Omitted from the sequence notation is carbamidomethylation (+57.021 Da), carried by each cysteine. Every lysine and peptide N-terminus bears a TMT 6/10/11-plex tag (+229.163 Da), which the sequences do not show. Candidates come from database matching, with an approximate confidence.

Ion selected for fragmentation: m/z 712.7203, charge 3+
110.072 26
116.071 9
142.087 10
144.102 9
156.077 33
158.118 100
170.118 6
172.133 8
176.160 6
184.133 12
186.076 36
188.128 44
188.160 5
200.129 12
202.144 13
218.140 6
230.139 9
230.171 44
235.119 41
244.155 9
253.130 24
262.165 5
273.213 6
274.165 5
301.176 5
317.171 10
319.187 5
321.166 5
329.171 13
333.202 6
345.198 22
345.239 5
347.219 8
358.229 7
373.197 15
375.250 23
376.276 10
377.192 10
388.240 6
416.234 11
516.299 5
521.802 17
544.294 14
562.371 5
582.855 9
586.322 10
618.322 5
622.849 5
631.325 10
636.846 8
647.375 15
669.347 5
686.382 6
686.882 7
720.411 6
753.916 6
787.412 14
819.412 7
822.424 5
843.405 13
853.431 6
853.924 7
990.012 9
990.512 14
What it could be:
1. DAQSPDESKTNEK (confident)
Modifications: only the fixed ones; Monoisotopic mass: 2135.1315 Da; Bonds covered: 8 of 12; Protein: Sister chromatid cohesion protein PDS5 homolog A (Pds5a, Q6A026); Residues: 1061-1073; Measured neutral mass: 2135.139 Da
Annotated peaks: 230.17 [cleaved tag] | 244.16 [y2-H2O++] | 301.18 [y3-H2O++] | 345.20 [b1] | 376.28 [y1] | 388.24 [a2] | 416.23 [b2] | 516.30 [a3] | 544.29 [b3] | 582.86 [y6++] | 631.33 [b4] | 647.38 [y7++] | 720.41 [y4] | 843.41 [b6]

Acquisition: Source organism: Mus musculus. Recorded for this sample: strain: C57BL/6 background; material: tibialis anterior muscle; health: mixed: healthy and Duchenne muscular dystrophy models; multiplexed genotypes: wild type, mdx, mdx52 (3 mice each); fraction: IEF fraction 33. Protease used: trypsin. Instrument = Q Exactive; fragmentation = HCD.